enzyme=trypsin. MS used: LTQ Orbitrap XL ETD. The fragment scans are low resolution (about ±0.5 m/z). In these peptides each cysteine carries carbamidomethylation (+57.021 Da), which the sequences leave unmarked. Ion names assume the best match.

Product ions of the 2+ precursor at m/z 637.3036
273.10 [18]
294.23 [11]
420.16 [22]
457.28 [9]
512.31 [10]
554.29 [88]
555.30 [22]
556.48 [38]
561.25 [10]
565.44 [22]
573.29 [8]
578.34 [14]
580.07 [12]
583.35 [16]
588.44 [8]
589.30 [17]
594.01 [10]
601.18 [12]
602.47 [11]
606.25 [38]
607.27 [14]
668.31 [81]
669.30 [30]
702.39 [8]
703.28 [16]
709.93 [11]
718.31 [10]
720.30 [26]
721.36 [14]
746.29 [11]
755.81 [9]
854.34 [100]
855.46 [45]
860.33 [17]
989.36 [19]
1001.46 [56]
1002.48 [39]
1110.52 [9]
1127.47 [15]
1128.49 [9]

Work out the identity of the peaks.
y(2) +FK (294.23) | y(3) +Y (457.28) | y(4) +P (554.29) | y(5) +N (668.31) | y(6) +W (854.34) | y(7) +F (1001.46) | y(8)++ +Q (565.44) | y(9)++ +G (594.01) | b(3) +SGQ (273.10) | b(4) +F (420.16) | b(5) +W (606.25) | b(6) +N (720.30) | b(9) +PYF (1127.47) | b(5)-NH3 (589.30) | b(6)-NH3 (703.28) | b(9)-NH3 (1110.52) | y(4) 13C (555.30) | b(5) 13C (607.27) | y(5) 13C (669.30) | b(6) 13C (721.36) | y(6) 13C (855.46) | y(7) 13C (1002.48) | b(9) 13C (1128.49)

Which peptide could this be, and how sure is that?
1. SGQFWNPYFK (confident, 99%)

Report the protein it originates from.
Putative cytochrome c1, heme protein, mitochondrial (C4B63_87g12, A0A2V2UU99), residues 159 to 168.

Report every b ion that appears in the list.
b3, b4, b5, b6 and b9.

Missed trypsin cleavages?
Missed sites: 0.

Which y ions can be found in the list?
y2, y3, y4, y5, y6, y7, y8 and y9.